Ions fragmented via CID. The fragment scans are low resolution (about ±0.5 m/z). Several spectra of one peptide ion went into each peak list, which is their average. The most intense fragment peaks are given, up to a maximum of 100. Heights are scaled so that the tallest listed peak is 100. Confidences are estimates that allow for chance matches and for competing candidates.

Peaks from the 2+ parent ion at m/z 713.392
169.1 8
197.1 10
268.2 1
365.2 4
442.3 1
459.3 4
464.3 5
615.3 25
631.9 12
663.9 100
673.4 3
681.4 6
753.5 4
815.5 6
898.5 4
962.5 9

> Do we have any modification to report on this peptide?
Yes. Modification list: oxidation on M6.

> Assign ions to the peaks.
459.3: y4; 673.4: y6; 815.5: y8; 962.5: y9; 615.3: y12++; 663.9: y13++; 197.1: b2; 365.2: b4; 464.3: b5; 753.5: b8; 442.3: y4-NH3; 169.1: a2

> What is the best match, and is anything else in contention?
{"VPPAVM[+15.9949]AAVDQALK": "high"}

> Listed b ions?
b2, b4, b5 and b8.

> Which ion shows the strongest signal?
The ion observed at m/z 663.9 is y13++. It represents the last 13 residues (PPAVMAAVDQALK), charge 2+.